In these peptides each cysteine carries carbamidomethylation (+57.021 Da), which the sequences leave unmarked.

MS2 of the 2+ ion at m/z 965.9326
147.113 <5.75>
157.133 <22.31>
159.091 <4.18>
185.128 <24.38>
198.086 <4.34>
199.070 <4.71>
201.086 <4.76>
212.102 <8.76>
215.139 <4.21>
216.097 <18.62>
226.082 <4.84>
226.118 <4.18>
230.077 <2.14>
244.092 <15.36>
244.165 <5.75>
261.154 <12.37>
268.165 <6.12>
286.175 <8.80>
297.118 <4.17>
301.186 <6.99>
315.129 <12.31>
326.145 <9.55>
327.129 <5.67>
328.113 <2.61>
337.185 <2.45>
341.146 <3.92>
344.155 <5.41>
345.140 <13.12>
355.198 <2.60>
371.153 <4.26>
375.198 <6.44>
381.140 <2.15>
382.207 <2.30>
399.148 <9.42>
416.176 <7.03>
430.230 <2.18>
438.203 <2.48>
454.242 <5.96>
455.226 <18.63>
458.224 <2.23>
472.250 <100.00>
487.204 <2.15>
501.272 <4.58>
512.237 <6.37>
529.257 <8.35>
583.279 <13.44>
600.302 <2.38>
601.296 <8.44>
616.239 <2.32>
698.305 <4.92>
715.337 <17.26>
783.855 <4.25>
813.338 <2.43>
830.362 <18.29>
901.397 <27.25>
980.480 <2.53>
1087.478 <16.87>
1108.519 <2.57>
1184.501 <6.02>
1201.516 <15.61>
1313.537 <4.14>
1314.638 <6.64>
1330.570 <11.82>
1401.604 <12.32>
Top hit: ALTNEAENWADNEPNNK with an M+1 precursor
How sure: high, 90%
Formula: C80H120N24O32
Calculated monoisotopic mass: 1928.8500 Da
Bond coverage: 14 of 16
Precursor neutral mass: 1929.851 Da (M+1 peak)
Explained peaks:
ion	m/z
y(4)	472.250
y(8)	901.397
b(2)	185.128
a(2)	157.133
y(4)-NH3	455.226
internal TN	216.097
y(7)	830.362
y(6)	715.337
y(9)	1087.478
y(10)	1201.516
internal NE	244.092
internal TNE	345.140
y(2)	261.154
y(12)	1401.604
internal NEA	315.129
y(11)	1330.570
internal PNN	326.145
b(3)	286.175
internal PN	212.102
y(5)	601.296
b(5)	529.257
internal TNEA	416.176
y(3)	375.198
b(5)-NH3	512.237
b(3)-H2O	268.165
y(10)-NH3	1184.501
y(4)-H2O	454.242
y(1)	147.113
internal TNE-H2O	327.129
y(6)-NH3	698.305
internal NE-H2O	226.082
internal EA	201.086
internal TN-H2O	198.086
internal LT	215.139
W immonium	159.091
internal NEA-H2O	297.118
y(11)-NH3	1313.537
internal NEP	341.146
y(7)-NH3	813.338
b(6)	600.302
b(4)-H2O	382.207
internal LTNE	458.224
internal DN	230.077

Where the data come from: The sample material stems from Homo sapiens. Conditions of this sample: clinical group: rheumatoid arthritis; material: CD56+ NK cells; treatment: tocilizumab; time: 4 months; method: LC-MS/MS Q Exactive. Enzymatic digestion was performed using trypsin. Fragmentation technique: HCD.